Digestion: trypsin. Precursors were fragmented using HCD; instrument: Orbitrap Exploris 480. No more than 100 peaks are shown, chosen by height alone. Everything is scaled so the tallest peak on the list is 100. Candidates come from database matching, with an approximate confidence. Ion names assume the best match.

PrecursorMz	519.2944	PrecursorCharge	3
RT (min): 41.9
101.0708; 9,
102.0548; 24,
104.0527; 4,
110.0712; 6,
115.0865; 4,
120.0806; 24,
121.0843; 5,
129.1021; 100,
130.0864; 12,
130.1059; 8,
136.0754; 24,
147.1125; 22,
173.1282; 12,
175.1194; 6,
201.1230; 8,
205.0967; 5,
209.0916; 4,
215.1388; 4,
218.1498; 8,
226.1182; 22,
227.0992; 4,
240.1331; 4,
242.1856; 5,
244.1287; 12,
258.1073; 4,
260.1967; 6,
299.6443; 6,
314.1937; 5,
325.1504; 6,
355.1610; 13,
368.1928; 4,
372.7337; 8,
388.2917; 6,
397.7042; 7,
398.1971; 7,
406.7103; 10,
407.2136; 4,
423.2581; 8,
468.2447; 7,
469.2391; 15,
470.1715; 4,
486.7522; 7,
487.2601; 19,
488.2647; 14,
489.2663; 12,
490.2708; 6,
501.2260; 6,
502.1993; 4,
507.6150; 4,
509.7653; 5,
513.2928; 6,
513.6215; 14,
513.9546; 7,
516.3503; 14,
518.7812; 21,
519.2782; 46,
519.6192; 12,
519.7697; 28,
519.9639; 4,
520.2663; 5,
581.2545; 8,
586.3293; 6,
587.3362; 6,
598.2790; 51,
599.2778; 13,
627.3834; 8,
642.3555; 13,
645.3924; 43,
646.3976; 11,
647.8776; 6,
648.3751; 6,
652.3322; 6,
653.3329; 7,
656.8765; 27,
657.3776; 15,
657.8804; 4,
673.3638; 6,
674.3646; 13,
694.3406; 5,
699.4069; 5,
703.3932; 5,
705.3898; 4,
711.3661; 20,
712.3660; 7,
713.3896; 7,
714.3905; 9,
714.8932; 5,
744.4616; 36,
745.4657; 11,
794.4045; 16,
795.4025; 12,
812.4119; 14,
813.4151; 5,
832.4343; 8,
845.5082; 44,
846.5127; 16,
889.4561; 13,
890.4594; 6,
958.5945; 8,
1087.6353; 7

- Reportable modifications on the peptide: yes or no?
  Nope.

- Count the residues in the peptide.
  The peptide has 13 residues.

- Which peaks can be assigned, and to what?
  147.1125 → y1
260.1967 → y2
388.2917 → y3
516.3503 → y4
645.3924 → y5
744.4616 → y6
372.7337 → y6^2
845.5082 → y7
423.2581 → y7^2
958.5945 → y8
1087.6353 → y9
656.8765 → y11^2
714.3905 → y12^2
244.1287 → b2
469.2391 → b4
598.2790 → b5
299.6443 → b5^2
711.3661 → b6
812.4119 → b7
406.7103 → b7^2
705.3898 → b12^2
129.1021 → y1-H2O
130.0864 → y1-NH3
242.1856 → y2-H2O
627.3834 → y5-H2O
314.1937 → y5-H2O^2
647.8776 → y11-H2O^2
226.1182 → b2-H2O
227.0992 → b2-NH3
581.2545 → b5-NH3
694.3406 → b6-NH3
794.4045 → b7-H2O
397.7042 → b7-H2O^2
398.1971 → b7-NH3^2
513.2928 → p-H2O^3
513.6215 → p-NH3^3
173.1282 → internal TV-CO
201.1230 → internal TV
215.1388 → internal LT
258.1073 → internal QE
355.1610 → internal PQE
468.2447 → internal PQEL
101.0708 → imm Q
102.0548 → imm E
130.1059 → y1-H2O 13C
407.2136 → b7^2 13C
513.9546 → p-NH3^3 13C
599.2778 → b5 13C
646.3976 → y5 13C
648.3751 → y11-H2O^2 13C
657.3776 → y11^2 13C
657.8804 → y11^2 13C2
712.3660 → b6 13C
714.8932 → y12^2 13C
745.4657 → y6 13C
795.4025 → b7-H2O 13C
813.4151 → b7 13C
846.5127 → y7 13C

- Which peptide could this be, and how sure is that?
  KDPQELTVEQKLK (almost certain, 99%)

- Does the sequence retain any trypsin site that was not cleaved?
  Yes; the enzyme missed 2, after K1 and K11.

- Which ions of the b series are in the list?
  b2, b4, b5, b6, b7 and b12.

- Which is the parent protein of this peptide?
  Zinc ribbon domain protein (BILFYP9_00156, A0A6N2XKE7, Bacteroides intestinalis), residues 7 to 19 (shared; other genes: 2).

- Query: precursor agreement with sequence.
  Using the theoretical m/z of 519.2945, one obtains an error of -0.2 ppm.